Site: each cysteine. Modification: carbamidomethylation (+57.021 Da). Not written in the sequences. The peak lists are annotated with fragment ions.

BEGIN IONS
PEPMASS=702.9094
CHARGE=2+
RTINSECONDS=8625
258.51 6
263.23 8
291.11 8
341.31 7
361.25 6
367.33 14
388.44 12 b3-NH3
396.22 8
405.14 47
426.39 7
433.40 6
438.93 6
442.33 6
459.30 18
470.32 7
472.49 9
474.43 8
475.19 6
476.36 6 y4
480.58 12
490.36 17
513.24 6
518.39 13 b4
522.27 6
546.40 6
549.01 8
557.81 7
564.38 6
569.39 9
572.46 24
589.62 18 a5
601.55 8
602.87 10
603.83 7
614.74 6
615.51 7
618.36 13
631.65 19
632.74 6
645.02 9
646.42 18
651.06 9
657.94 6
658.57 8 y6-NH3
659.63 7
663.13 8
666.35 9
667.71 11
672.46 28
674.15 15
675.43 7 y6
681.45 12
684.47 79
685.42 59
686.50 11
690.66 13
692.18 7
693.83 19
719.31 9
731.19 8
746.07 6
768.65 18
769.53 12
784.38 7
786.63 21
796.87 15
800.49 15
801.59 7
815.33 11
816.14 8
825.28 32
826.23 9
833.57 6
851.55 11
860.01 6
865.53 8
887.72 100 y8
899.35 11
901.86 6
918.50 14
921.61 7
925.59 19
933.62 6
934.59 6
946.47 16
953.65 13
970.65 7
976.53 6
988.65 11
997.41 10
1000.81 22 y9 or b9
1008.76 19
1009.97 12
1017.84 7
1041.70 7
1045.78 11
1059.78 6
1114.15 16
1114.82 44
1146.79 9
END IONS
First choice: FKEIVLAKAEEK (prob. 0.45)

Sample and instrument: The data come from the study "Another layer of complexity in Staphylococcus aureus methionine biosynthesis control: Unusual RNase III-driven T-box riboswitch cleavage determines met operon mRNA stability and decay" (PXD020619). Organism(s): Staphylococcus aureus subsp. aureus str. Newman. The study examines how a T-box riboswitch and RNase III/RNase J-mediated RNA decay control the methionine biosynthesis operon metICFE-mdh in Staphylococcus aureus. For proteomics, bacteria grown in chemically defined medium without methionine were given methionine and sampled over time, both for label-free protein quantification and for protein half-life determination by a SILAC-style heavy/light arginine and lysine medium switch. Proteolysis was carried out with trypsin. How were the ions fragmented? By CID. Low-resolution MS/MS; allow 0.5 m/z on fragment masses.